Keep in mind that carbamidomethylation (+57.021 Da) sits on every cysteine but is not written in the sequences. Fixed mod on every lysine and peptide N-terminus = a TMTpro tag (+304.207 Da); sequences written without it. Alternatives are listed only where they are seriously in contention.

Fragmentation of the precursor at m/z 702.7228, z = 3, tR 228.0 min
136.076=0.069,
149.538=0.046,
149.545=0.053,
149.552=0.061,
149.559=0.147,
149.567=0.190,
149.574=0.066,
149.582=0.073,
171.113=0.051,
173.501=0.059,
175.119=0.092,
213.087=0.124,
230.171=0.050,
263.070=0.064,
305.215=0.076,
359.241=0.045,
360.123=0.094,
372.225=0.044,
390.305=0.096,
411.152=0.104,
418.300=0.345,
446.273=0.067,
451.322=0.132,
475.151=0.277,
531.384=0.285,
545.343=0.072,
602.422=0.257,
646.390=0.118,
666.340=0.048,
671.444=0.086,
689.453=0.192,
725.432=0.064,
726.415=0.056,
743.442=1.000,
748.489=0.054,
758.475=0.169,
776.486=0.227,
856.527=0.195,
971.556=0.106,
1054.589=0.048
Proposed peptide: IIASSPDM(ox)DLPTVSALR [high, 99%]
Theoretical neutral mass: 2105.1363 Da
Share of listed intensity explained: 79%
Protein match: Pyrroline-5-carboxylate reductase 2 (Pycr2, Q922Q4)
Neutral mass: 2105.147 Da
Ions assigned:
136.076=0.069 = ?,
149.538=0.046 = ?,
149.545=0.053 = ?,
149.552=0.061 = ?,
149.559=0.147 = ?,
149.567=0.190 = ?,
149.574=0.066 = ?,
149.582=0.073 = ?,
171.113=0.051 = ?,
173.501=0.059 = ?,
175.119=0.092 = y1,
213.087=0.124 = PD internal,
230.171=0.050 = ?,
263.070=0.064 = DM(ox) internal,
305.215=0.076 = tag ion,
359.241=0.045 = y3,
360.123=0.094 = PDM(ox) internal,
372.225=0.044 = y7^2,
390.305=0.096 = a1,
411.152=0.104 = ?,
418.300=0.345 = b1,
446.273=0.067 = y4,
451.322=0.132 = ?,
475.151=0.277 = PDM(ox)D internal,
531.384=0.285 = b2,
545.343=0.072 = y5,
602.422=0.257 = b3,
646.390=0.118 = y6,
666.340=0.048 = ?,
671.444=0.086 = b4-H2O,
689.453=0.192 = b4,
725.432=0.064 = y7-H2O,
726.415=0.056 = y7-NH3,
743.442=1.000 = y7,
748.489=0.054 = a5,
758.475=0.169 = b5-H2O,
776.486=0.227 = b5,
856.527=0.195 = y8,
971.556=0.106 = y9,
1054.589=0.048 = y10-CH4SO

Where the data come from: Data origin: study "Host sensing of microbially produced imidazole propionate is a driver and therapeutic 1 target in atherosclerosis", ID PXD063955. Organism: Mus musculus. The protein sample was treated with trypsin for digestion. Mass spectrometer Orbitrap Fusion, fragmentation HCD.